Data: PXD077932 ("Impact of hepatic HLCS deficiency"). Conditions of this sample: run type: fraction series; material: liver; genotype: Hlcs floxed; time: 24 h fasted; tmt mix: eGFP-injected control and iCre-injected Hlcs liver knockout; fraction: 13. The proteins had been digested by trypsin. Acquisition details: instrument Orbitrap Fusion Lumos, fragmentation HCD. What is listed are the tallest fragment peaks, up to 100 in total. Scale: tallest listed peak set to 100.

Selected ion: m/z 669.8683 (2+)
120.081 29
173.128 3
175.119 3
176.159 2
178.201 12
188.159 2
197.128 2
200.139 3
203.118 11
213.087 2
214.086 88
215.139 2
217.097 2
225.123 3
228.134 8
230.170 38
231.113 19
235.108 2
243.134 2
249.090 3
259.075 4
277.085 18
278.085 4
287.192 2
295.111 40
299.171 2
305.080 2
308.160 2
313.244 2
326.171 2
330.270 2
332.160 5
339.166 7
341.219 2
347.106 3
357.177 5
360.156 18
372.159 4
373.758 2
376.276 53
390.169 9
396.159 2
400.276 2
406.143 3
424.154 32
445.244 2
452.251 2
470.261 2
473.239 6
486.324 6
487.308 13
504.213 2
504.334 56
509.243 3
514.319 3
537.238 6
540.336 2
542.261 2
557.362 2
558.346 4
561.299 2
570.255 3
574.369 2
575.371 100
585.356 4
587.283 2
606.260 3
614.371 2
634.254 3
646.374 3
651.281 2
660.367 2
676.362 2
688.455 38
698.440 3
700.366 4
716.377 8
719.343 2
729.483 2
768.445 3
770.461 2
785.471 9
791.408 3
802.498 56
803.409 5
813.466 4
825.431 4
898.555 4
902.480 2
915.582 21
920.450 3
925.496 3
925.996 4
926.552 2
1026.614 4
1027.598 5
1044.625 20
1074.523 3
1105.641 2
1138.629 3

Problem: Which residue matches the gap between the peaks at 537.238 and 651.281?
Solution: The gap equals 114.043 and corresponds to asparagine (N), which has a residue mass of 114.043.

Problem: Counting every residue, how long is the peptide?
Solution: A total of 9 residues.

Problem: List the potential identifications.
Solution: FM(+15.99)ELNLAQK(+229.16)
Conf.: very strong, 99%

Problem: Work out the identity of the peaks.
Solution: {"120.081": "imm. F", "200.139": "LN-CO internal", "215.139": "EL-CO internal", "225.123": "EL-H2O internal", "228.134": "LN internal", "230.170": "cleaved tag", "231.113": "b2-CH4SO", "243.134": "EL internal", "249.090": "M(+15.99)E-CO internal", "259.075": "M(+15.99)E-H2O internal", "277.085": "M(+15.99)E internal", "295.111": "b2", "299.171": "NLA internal", "339.166": "ELN-H2O internal", "341.219": "LNL internal", "357.177": "ELN internal", "360.156": "b3-CH4SO", "372.159": "M(+15.99)EL-H2O internal", "376.276": "y1", "390.169": "M(+15.99)EL internal", "396.159": "a3", "406.143": "b3-H2O", "424.154": "b3", "470.261": "ELNL internal", "473.239": "b4-CH4SO", "486.324": "y2-H2O", "487.308": "y2-NH3", "504.213": "M(+15.99)ELN internal", "504.334": "y2", "509.243": "a4", "537.238": "b4", "557.362": "y3-H2O", "558.346": "y3-NH3", "575.371": "y3", "587.283": "b5-CH4SO", "634.254": "b5-NH3", "651.281": "b5", "688.455": "y4", "700.366": "b6-CH4SO", "785.471": "y5-NH3", "802.498": "y5", "898.555": "y6-NH3", "915.582": "y6", "1026.614": "y7-H2O", "1027.598": "y7-NH3", "1044.625": "y7"}